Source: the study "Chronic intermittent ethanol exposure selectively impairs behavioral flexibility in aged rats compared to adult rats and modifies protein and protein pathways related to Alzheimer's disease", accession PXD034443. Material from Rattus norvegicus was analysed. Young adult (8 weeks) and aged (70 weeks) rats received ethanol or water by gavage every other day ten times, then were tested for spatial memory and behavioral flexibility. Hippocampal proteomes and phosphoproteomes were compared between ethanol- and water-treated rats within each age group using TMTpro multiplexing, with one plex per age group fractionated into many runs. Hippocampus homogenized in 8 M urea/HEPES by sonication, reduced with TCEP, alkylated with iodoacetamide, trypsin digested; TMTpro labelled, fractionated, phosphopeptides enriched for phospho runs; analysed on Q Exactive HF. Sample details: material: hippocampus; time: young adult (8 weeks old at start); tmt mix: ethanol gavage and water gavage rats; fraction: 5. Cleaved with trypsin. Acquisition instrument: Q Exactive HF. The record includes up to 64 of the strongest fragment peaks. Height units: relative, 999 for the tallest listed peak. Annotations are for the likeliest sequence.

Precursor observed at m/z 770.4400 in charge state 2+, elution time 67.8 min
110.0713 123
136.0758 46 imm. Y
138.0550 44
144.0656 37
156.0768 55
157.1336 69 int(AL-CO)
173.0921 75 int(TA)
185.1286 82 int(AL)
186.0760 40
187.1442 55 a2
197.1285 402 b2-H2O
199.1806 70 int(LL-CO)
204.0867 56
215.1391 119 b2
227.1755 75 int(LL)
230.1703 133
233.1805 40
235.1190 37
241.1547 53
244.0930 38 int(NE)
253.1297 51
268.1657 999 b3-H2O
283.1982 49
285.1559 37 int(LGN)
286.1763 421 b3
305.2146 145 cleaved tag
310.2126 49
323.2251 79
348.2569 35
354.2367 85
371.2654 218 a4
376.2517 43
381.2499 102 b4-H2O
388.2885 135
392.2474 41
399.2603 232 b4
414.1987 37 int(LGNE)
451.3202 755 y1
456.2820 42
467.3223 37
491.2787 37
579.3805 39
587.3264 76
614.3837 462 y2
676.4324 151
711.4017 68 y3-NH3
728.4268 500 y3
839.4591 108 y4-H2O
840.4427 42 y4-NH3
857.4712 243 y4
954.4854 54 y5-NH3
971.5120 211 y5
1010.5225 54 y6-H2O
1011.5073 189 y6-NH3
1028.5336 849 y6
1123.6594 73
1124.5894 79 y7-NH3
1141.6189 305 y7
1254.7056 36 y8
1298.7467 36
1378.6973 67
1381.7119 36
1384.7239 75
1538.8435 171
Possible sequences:
1. LTALLGNENYK[+304.2071]: firm
Elemental formula: C63[13C]7H115N15[15N]2O21
Calculated mass: 1538.8629 Da
Precursor error: +1.7 ppm
Share of listed intensity explained: 78%
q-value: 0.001
Residues whose order the peaks leave open: L1-T2